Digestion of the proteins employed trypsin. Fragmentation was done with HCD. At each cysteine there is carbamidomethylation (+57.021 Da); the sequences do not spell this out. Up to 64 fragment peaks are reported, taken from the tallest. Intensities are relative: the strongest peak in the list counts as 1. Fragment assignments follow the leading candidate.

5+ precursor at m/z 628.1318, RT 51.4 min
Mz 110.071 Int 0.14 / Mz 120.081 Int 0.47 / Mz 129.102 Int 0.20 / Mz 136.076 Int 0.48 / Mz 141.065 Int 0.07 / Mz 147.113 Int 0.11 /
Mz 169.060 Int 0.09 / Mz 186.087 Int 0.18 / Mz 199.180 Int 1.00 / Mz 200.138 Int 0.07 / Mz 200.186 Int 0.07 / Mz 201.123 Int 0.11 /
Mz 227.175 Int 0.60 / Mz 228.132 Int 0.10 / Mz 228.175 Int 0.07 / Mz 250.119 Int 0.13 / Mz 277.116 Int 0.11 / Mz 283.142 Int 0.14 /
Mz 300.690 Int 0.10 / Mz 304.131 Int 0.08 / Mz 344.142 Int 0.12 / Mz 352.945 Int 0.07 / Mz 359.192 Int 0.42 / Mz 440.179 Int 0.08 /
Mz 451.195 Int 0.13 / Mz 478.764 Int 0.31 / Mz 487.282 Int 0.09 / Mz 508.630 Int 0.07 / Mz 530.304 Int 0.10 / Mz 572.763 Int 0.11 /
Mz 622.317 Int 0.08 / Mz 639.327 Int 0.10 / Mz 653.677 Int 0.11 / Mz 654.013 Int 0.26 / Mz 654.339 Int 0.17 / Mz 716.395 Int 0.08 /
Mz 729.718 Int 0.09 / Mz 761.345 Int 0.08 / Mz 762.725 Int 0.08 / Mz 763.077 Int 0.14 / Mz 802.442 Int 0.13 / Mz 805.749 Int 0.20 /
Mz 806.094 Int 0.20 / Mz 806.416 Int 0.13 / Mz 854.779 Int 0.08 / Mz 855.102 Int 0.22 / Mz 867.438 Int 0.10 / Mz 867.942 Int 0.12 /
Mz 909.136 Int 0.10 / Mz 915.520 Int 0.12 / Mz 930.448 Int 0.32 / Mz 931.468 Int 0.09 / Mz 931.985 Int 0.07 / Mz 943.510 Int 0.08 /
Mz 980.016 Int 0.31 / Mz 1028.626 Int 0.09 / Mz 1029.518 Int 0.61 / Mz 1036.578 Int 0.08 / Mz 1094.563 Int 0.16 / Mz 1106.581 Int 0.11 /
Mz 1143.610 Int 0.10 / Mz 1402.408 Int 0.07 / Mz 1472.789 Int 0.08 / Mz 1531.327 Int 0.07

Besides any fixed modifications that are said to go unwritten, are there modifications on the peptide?
No reportable modification.

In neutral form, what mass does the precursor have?
Using (m/z − 1.00728) × 5, the mass is 3135.623 Da.

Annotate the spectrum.
y1 147.113, y3 359.192, y4 487.282, y5++ 300.690, y8 943.510, y9 1106.581, y10++ 622.317, y14++ 867.438, y16++ 980.016, y16+++ 653.677, y18+++ 729.718, y19++ 1143.610, y19+++ 762.725, y20+++ 805.749, y21+++ 854.779, y22+++ 909.136, b2 227.175, y1-H2O 129.102, a2 199.180, internal AN 186.087, internal FE 277.116, internal YFE 440.179, internal PKIDVY 716.395, imm. H 110.071, imm. F 120.081, imm. Y 136.076, y16+++ 13C 654.013, y14++ 13C 867.942

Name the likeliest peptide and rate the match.
* LLANYFEVDIPKIDVYHYEVDIKPDK	99%

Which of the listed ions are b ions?
b2.